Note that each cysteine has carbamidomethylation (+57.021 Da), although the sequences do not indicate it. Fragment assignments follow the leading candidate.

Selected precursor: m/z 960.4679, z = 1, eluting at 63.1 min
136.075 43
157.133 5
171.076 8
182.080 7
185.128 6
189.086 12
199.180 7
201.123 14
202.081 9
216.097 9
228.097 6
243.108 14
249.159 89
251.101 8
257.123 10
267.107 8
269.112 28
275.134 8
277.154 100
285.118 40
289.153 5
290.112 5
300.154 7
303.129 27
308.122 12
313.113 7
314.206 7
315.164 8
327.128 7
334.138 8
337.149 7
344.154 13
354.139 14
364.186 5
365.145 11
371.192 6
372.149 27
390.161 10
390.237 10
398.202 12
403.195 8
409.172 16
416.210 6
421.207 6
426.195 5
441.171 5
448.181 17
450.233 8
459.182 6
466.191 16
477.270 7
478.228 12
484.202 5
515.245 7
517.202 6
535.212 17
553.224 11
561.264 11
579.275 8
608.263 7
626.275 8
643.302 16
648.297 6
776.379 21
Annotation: 277.154 is b2, 249.159 is a2, 136.075 is imm. Y, 269.112 is y2, 303.129 is SGGT internal, 466.191 is y5-18, 409.172 is y4-18, 553.224 is y6-18, 390.237 is b3, 202.081 is SGG internal, 216.097 is GGT internal, 315.164 is ISGG internal, 251.101 is y2-18, 477.270 is b4, 182.080 is y1, 314.206 is LIS internal, 484.202 is y5
Peptide matches:
1. YLISGGTSY	95%
Molecular formula: C44H65N9O15; Monoisotopic mass: 959.4600 Da; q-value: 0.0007; From protein: Inosine-5'-monophosphate dehydrogenase 2 (IMPDH2, P12268); Position in protein: 4-12; Precursor neutral mass: 959.461 Da; Order not fixed by the main ion series: Y1-L2, G5-T7

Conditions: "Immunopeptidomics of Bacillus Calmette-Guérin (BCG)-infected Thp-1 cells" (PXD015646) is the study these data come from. Sample conditions: organism: Homo sapiens infected with Mycobacterium bovis BCG; strain: THP-1; material: macrophage-like cells (PMA-differentiated); treatment: infection with BCG-GFP; extract: HLA class I-bound peptides (W6/32 immunoprecipitation); fraction: pooled odd HPLC fractions. Take into account that no protease digestion was applied to these peptides. The instrument in this experiment was Orbitrap Fusion Lumos.